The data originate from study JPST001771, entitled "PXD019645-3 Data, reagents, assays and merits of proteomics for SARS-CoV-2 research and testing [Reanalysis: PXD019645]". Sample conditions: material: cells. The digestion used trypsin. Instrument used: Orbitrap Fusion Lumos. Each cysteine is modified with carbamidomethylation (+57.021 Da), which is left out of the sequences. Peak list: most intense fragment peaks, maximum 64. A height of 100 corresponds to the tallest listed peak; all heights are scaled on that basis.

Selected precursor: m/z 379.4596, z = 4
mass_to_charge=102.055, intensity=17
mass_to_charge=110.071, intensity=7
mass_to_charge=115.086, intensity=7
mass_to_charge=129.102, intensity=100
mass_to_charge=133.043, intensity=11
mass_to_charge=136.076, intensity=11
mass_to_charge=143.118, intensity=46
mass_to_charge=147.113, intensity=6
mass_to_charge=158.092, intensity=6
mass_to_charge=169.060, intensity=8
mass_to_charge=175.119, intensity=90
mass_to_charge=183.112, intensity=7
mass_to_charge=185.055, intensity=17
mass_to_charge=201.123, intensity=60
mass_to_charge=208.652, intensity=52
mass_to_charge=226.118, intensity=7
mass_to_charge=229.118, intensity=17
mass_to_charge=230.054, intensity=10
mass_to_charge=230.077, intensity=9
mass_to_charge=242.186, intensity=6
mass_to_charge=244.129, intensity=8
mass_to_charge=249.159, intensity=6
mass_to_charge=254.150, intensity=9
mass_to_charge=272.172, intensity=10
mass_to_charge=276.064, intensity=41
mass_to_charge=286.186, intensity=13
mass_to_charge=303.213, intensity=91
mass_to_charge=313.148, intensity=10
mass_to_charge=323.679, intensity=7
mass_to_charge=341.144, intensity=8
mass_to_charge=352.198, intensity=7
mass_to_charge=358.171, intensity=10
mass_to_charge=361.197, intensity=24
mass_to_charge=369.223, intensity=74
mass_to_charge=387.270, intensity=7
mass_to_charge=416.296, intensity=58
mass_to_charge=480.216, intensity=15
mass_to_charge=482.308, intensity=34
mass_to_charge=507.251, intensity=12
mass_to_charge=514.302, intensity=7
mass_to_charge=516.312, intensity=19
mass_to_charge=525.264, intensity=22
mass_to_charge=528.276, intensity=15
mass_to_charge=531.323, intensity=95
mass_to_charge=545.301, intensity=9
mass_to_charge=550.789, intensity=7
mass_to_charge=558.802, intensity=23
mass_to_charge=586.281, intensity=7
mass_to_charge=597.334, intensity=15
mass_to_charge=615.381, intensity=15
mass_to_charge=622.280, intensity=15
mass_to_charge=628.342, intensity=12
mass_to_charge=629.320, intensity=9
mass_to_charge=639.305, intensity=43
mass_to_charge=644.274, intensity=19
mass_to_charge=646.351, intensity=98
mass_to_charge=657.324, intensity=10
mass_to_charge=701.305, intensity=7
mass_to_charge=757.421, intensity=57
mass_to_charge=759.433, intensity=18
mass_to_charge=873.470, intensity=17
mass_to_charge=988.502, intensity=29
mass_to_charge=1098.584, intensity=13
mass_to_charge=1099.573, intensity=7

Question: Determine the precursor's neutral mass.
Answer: 1513.809 Da [(m/z − 1.00728) × 4].

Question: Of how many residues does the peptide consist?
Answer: 13 residues.

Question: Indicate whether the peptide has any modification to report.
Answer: No reportable modification.

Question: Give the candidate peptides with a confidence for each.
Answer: VEGIKDNLDDIKR 99%

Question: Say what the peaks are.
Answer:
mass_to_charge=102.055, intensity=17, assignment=E immonium
mass_to_charge=110.071, intensity=7, assignment=?
mass_to_charge=115.086, intensity=7, assignment=?
mass_to_charge=129.102, intensity=100, assignment=?
mass_to_charge=133.043, intensity=11, assignment=?
mass_to_charge=136.076, intensity=11, assignment=?
mass_to_charge=143.118, intensity=46, assignment=?
mass_to_charge=147.113, intensity=6, assignment=?
mass_to_charge=158.092, intensity=6, assignment=y1-NH3
mass_to_charge=169.060, intensity=8, assignment=?
mass_to_charge=175.119, intensity=90, assignment=y1
mass_to_charge=183.112, intensity=7, assignment=?
mass_to_charge=185.055, intensity=17, assignment=?
mass_to_charge=201.123, intensity=60, assignment=a2
mass_to_charge=208.652, intensity=52, assignment=y3^2+
mass_to_charge=226.118, intensity=7, assignment=?
mass_to_charge=229.118, intensity=17, assignment=b2
mass_to_charge=230.054, intensity=10, assignment=?
mass_to_charge=230.077, intensity=9, assignment=internal DN
mass_to_charge=242.186, intensity=6, assignment=internal IK
mass_to_charge=244.129, intensity=8, assignment=internal KD
mass_to_charge=249.159, intensity=6, assignment=?
mass_to_charge=254.150, intensity=9, assignment=?
mass_to_charge=272.172, intensity=10, assignment=?
mass_to_charge=276.064, intensity=41, assignment=?
mass_to_charge=286.186, intensity=13, assignment=y2-NH3
mass_to_charge=303.213, intensity=91, assignment=y2
mass_to_charge=313.148, intensity=10, assignment=?
mass_to_charge=323.679, intensity=7, assignment=y5^2+
mass_to_charge=341.144, intensity=8, assignment=?
mass_to_charge=352.198, intensity=7, assignment=?
mass_to_charge=358.171, intensity=10, assignment=internal KDN
mass_to_charge=361.197, intensity=24, assignment=?
mass_to_charge=369.223, intensity=74, assignment=?
mass_to_charge=387.270, intensity=7, assignment=?
mass_to_charge=416.296, intensity=58, assignment=y3
mass_to_charge=480.216, intensity=15, assignment=?
mass_to_charge=482.308, intensity=34, assignment=?
mass_to_charge=507.251, intensity=12, assignment=?
mass_to_charge=514.302, intensity=7, assignment=y4-NH3
mass_to_charge=516.312, intensity=19, assignment=?
mass_to_charge=525.264, intensity=22, assignment=?
mass_to_charge=528.276, intensity=15, assignment=?
mass_to_charge=531.323, intensity=95, assignment=y4
mass_to_charge=545.301, intensity=9, assignment=?
mass_to_charge=550.789, intensity=7, assignment=?
mass_to_charge=558.802, intensity=23, assignment=y9^2+
mass_to_charge=586.281, intensity=7, assignment=?
mass_to_charge=597.334, intensity=15, assignment=?
mass_to_charge=615.381, intensity=15, assignment=?
mass_to_charge=622.280, intensity=15, assignment=?
mass_to_charge=628.342, intensity=12, assignment=y5-H2O
mass_to_charge=629.320, intensity=9, assignment=y5-NH3
mass_to_charge=639.305, intensity=43, assignment=?
mass_to_charge=644.274, intensity=19, assignment=?
mass_to_charge=646.351, intensity=98, assignment=y5
mass_to_charge=657.324, intensity=10, assignment=?
mass_to_charge=701.305, intensity=7, assignment=?
mass_to_charge=757.421, intensity=57, assignment=?
mass_to_charge=759.433, intensity=18, assignment=y6
mass_to_charge=873.470, intensity=17, assignment=y7
mass_to_charge=988.502, intensity=29, assignment=y8
mass_to_charge=1098.584, intensity=13, assignment=y9-H2O
mass_to_charge=1099.573, intensity=7, assignment=y9-NH3

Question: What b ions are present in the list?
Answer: b2.